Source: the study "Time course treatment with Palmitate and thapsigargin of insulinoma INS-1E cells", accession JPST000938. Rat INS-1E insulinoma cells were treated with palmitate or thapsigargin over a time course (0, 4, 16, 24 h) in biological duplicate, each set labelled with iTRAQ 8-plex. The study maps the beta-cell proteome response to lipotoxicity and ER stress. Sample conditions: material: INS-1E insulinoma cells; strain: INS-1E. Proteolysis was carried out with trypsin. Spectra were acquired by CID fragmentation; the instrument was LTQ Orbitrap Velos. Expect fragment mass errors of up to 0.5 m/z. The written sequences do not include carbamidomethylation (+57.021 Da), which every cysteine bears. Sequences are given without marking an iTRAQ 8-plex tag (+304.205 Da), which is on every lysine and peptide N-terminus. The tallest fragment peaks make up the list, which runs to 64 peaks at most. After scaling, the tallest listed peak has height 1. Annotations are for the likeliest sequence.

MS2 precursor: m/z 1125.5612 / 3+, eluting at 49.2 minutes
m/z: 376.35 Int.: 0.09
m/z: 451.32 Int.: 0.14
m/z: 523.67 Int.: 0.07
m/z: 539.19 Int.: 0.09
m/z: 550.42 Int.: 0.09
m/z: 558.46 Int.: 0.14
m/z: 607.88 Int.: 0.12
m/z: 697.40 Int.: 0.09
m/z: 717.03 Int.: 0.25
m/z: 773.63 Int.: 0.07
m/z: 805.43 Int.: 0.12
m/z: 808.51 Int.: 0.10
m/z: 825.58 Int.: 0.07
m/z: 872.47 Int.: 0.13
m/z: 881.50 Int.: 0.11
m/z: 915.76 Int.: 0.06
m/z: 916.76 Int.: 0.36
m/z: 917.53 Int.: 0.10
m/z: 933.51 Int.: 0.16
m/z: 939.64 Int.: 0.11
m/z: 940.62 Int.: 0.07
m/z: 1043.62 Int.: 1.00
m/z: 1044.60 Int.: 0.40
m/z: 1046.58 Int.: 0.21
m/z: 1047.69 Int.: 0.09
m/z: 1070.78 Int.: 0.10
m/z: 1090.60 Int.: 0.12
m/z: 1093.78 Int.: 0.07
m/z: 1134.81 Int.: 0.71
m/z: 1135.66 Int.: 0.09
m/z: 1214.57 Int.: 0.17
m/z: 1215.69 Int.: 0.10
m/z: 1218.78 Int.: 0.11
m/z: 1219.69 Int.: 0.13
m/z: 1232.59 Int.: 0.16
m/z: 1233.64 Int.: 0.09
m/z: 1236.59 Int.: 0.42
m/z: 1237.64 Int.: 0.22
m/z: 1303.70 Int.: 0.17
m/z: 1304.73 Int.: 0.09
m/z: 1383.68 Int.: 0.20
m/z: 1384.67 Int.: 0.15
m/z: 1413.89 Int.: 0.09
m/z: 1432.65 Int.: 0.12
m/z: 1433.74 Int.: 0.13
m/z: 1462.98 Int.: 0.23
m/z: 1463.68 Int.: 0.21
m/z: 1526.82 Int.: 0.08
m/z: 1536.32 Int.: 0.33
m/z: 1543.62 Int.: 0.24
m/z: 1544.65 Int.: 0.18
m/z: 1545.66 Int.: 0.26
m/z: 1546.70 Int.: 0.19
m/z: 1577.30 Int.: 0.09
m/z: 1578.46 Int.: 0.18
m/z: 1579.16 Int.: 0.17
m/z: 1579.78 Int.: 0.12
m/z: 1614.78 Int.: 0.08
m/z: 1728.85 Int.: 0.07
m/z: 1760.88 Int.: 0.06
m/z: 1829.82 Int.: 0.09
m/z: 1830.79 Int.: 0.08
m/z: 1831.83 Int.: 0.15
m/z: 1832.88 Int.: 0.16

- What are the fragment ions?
  451.32 [y1 +K] | 550.42 [y2 +V] | 697.40 [y3 +M[+15.9949]] | 825.58 [y4 +Q] | 939.64 [y5 +N] | 1236.59 [y8 +EPA] | 1383.68 [y9 +F] | 1543.62 [y10 +C] | 1614.78 [y11 +A] | 1728.85 [y12 +N] | 1829.82 [y13 +T] | 915.76 [y13^2] | 376.35 [b1 +A] | 539.19 [b2 +Y] | 805.43 [b4 +HE] | 933.51 [b5 +Q] | 1046.58 [b6 +L] | 523.67 [b6^2] | 1232.59 [b8 +SV] | 1303.70 [b9 +A] | 1432.65 [b10 +E] | 717.03 [b10^2] | 1545.66 [b11 +I] | 773.63 [b11^2] | 1760.88 [b13 +TN] | 1831.83 [b14 +A] | 916.76 [b14^2] | 1134.81 [b17^2 +CFE] | 1218.78 [b19^2 +PA] | 1462.98 [b23^2] | 1090.60 [y7-NH3] | 1526.82 [y10-NH3] | 1214.57 [b8-H2O] | 940.62 [y5 M+1] | 1047.69 [b6 M+1] | 1215.69 [b8-H2O M+1] | 1233.64 [b8 M+1] | 1237.64 [y8 M+1] | 1304.73 [b9 M+1] | 1384.67 [y9 M+1] | 1433.74 [b10 M+1] | 1544.65 [y10 M+1] | 1546.70 [b11 M+1] | 1830.79 [y13 M+1] | 1832.88 [b14 M+1]

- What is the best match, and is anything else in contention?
  AYHEQLSVAEITNACFEPANQM[+15.9949]VK [confident]

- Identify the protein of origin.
  Tubulin alpha-1A chain (Tuba1a, P68370, Rattus norvegicus), residues 281 to 304; number of other genes with the same peptide: 8.

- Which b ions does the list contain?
  b1, b2, b4, b5, b6, b8, b9, b10, b11, b13, b14, b17, b19 and b23.

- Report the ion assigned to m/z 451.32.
  What appears at m/z 451.32 is y1, namely the last residue (K), charge 1+.